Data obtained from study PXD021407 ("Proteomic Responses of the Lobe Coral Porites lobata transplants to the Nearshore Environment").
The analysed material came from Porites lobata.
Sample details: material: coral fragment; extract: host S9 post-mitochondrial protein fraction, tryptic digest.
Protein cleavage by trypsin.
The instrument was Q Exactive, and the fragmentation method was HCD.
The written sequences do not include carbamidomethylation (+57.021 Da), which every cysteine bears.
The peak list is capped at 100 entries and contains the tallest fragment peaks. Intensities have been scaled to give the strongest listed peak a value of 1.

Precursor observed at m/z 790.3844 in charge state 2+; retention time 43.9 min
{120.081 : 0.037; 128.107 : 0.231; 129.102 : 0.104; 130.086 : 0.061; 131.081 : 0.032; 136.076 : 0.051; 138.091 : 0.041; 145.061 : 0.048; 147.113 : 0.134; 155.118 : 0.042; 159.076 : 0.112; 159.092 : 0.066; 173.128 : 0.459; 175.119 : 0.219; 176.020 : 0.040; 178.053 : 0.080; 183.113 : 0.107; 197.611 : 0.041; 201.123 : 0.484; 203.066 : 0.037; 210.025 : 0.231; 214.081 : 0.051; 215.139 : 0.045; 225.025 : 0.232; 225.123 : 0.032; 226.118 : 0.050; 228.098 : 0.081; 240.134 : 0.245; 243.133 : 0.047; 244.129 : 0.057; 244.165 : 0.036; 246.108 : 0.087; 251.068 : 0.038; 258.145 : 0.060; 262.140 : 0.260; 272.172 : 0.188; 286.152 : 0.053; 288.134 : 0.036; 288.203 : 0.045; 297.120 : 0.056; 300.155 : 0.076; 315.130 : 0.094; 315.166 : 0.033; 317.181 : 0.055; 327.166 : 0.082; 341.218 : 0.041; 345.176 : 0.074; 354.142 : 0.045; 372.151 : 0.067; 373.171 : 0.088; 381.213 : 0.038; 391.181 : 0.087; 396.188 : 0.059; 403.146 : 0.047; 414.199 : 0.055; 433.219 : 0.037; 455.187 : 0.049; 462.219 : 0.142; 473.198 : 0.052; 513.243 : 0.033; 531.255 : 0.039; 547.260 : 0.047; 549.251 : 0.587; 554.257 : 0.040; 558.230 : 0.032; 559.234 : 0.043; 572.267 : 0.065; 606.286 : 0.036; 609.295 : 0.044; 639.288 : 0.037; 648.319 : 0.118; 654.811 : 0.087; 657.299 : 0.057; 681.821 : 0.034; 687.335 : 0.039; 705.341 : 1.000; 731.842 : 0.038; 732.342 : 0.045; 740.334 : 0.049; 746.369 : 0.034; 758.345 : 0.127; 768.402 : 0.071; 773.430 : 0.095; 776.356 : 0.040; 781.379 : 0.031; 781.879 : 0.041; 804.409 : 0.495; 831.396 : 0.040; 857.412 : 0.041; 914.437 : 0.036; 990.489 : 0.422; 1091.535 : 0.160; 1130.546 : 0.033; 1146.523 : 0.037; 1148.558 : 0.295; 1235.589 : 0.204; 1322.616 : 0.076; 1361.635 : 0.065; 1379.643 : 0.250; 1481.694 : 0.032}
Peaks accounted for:
y1+ 147.113
y2+ 262.140
y3+ 391.181
y4+ 462.219
y5+ 549.251
y6+ 648.319
y7+ 705.341
y8+ 804.409
y9+ 990.489
y10+ 1091.535
y11+ 1148.558
y12+ 1235.589
y13+ 1322.616
y14+ 1379.643
b2+ 201.123
b3+ 258.145
b4+ 345.176
b8+ 776.356
y1-H2O+ 129.102
y1-NH3+ 130.086
y2-H2O+ 244.129
y3-H2O+ 373.171
y7-H2O+ 687.335
y11-H2O+ 1130.546
y12-H2O++ 609.295
y14-H2O+ 1361.635
y15-H2O++ 731.842
y15-NH3++ 732.342
b2-H2O+ 183.113
b3-H2O+ 240.134
b4-H2O+ 327.166
b5-H2O+ 414.199
b7-H2O+ 572.267
b8-H2O+ 758.345
b9-H2O+ 857.412
b10-H2O+ 914.437
a2+ 173.128
a4+ 317.181
p-H2O++ 781.379
internal-TG-CO 131.081
internal-GS 145.061
internal-TG 159.076
internal-TGS-H2O 228.098
internal-TGS 246.108
internal-TW 288.134
internal-GVSA 315.166
internal-SAED 403.146
Imm-W 159.092
p-H2O++ M+1 781.879
Suggested sequence: VTGSSGTWVGVSAEDK
Certainty: 99%
Competing matches: nothing close
PTMs: none | Intensity explained: 69% | Bonds covered: 14 of 15 | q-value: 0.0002